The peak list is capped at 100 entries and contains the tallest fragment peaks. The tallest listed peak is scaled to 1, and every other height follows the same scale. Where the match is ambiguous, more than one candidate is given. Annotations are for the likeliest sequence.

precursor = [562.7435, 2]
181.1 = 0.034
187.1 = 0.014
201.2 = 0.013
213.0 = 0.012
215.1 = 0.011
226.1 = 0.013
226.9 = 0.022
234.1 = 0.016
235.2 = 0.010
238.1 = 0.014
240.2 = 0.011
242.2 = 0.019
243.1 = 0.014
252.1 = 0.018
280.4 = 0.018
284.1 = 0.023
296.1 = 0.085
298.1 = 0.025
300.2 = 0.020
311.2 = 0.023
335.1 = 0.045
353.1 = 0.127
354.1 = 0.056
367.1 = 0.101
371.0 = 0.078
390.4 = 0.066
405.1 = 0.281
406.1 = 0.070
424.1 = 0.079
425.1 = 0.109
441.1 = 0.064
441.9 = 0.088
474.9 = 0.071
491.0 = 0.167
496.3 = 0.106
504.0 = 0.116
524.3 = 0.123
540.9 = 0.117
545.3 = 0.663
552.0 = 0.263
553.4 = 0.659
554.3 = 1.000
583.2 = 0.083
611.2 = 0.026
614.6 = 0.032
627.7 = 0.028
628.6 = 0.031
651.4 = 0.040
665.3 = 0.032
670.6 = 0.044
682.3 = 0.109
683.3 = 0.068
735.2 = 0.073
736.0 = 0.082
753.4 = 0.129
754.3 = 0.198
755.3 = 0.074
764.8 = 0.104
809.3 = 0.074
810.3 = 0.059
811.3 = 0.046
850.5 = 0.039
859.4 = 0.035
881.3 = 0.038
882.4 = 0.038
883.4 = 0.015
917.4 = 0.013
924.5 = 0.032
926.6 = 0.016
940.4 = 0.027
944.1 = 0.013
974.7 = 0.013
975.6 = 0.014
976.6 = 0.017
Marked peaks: y1 +R(+6) = 181.1, y2 +D = 296.1, y3 +A = 367.1, y4 +E = 496.3, y5 +S = 583.2, y7 +PE = 809.3, y7++ = 405.1, b3-H2O = 298.1, b5-H2O = 524.3, b6-H2O = 611.2, precursor-H2O++ = 553.4
Call: EADPESEADR(+6)
Probability: 99%
Monoisotopic mass: 1123.4725 Da
Mass error: -0.0 ppm
Intensity explained: 25%
Bond coverage: 6 of 9
Protein's organism: Homo sapiens

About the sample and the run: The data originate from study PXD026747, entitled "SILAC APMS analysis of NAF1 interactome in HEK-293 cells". Sampled organism(s): Homo sapiens. Experimental condition: strain: Flp-In T-REx 293; material: cells; time: 3 h induction. Digestion of the proteins employed trypsin. Data acquired on LTQ Orbitrap Elite. Low-resolution MS/MS; allow 0.5 m/z on fragment masses.